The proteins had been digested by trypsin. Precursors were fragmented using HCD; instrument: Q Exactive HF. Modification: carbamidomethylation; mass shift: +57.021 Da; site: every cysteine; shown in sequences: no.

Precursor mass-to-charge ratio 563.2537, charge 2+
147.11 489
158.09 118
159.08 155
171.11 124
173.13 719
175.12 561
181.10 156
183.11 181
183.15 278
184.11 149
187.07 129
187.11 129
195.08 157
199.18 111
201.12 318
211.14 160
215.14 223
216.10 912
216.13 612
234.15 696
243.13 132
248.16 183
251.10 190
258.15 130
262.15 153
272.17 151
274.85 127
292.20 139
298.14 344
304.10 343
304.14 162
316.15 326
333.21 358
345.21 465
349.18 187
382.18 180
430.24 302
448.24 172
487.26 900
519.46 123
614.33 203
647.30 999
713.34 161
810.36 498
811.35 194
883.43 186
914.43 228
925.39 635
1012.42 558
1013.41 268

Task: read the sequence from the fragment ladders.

Converting the precursor at m/z 563.2537 (2+) to neutral mass gives 1124.493 Da.

y ions in order from the C-terminus, measured from water plus a proton (19.018):
y1 175.12: +156.10 = R
y2 262.15: +87.03 = S
y4 430.24: +168.09 = a gap (could be A + P, in either order)
y5 487.26: +57.02 = G
y6 647.30: +160.04 = C(+57.02)
y7 810.36: +163.06 = Y
y8 925.39: +115.03 = D
y9 1012.42: +87.03 = S
The gap from the last y ion to the whole peptide (MH+) is 113.08, which corresponds to L/I

For the b series, read from the N-terminus and start from a proton (1.007):
b2 201.12: +200.11 = a gap (could be L/I + S, or T + V, in either order)
b3 316.15: +115.03 = D

Putting the steps together: LSDYCG(168.09 Da)SR. This is not a full sequence. Each L may be isoleucine.

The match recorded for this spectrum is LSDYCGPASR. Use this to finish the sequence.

PA weighs 168.090, for the gap of 168.09.
Whole peptide: calculated 1124.492 Da, measured 1124.493.

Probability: 99%
Fragment annotation:
y1 +R	175.12
y2 +S	262.15
y4 +PA	430.24
y5 +G	487.26
y6 +C	647.30
y7 +Y	810.36
y8 +D	925.39
y9 +S	1012.42
b2 +LS	201.12
b3 +D	316.15
y1-NH3	158.09
b2-H2O	183.11
b3-H2O	298.14
a2	173.13
AS internal	159.08